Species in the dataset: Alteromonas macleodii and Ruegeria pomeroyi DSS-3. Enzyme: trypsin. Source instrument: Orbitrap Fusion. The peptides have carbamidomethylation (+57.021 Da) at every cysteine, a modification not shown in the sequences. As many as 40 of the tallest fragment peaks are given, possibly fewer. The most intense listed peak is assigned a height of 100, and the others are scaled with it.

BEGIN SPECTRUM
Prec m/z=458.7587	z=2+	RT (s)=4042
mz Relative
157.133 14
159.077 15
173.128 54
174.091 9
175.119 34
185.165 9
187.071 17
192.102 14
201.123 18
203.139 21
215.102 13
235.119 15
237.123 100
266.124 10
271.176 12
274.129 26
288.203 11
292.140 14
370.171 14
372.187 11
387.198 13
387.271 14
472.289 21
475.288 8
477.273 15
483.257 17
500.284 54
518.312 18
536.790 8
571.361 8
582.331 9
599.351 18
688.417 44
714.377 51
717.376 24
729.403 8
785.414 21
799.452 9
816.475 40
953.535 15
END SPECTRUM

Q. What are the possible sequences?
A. KGSNIVDAI (almost certain)

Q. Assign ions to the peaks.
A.
203.14: y2
370.17: b4-NH3
372.19: int(GSNI)
387.20: b4
472.29: a5
483.26: b5-NH3
500.28: b5
599.35: b6
714.38: b7
785.41: b8
Apparently also in the isolation window: TYGPHQGLMVIR, charge 3, m/z 457.91; its peaks: y1 175.12, y2 288.20, y3 387.27, y4 518.31, y6 688.42, y7 816.48, y8 953.54